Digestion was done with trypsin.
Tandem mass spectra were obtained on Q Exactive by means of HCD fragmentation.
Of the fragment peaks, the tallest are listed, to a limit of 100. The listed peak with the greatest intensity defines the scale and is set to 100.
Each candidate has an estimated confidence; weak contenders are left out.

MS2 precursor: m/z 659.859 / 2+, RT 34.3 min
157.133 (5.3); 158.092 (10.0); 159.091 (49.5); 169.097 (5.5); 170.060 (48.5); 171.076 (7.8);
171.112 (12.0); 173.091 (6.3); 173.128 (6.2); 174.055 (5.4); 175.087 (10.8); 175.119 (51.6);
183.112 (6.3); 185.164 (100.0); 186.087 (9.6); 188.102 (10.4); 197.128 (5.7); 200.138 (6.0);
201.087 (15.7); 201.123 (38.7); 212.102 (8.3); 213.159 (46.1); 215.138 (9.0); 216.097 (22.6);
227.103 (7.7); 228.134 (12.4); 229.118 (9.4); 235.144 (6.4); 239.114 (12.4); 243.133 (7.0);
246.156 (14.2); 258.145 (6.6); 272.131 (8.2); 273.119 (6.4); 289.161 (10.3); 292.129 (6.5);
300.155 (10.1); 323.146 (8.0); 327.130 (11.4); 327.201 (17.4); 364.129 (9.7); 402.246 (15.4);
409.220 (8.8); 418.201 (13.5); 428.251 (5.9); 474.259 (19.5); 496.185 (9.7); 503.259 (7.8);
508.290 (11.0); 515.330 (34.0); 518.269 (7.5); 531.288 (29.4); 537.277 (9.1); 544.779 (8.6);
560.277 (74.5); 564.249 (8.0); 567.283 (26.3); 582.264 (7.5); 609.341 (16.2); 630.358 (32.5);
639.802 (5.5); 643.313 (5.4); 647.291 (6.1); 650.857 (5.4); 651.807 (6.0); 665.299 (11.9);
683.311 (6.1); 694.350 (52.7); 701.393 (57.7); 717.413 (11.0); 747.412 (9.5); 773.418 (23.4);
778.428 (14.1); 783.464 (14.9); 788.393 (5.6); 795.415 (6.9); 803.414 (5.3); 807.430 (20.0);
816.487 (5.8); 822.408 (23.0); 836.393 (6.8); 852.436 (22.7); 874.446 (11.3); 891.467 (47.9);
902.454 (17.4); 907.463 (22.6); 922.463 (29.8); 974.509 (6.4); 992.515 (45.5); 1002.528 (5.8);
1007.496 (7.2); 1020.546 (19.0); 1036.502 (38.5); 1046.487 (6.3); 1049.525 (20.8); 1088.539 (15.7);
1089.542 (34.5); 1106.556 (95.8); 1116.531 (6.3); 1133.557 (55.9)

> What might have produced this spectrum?
* VINTW(kyn)ADIINR (confidence 0.90)

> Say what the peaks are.
a2 185.16; y9 1106.56; y6 701.39; y1 175.12; immonium W 159.09; y7 891.47; b2 213.16; y8 992.52; y4 515.33; y5 630.36; b3 327.20; y9-H2O 1088.54; y3 402.25; y7-NH3 874.45; y2 289.16; ADI internal 300.16; y1-NH3 158.09; y9-H2O++ 544.78; y2-NH3 272.13; y8-H2O 974.51; b4 428.25; parent-H2O++ 650.86

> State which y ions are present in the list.
y1, y2, y3, y4, y5, y6, y7, y8 and y9.

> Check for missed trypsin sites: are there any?
The peptide contains none.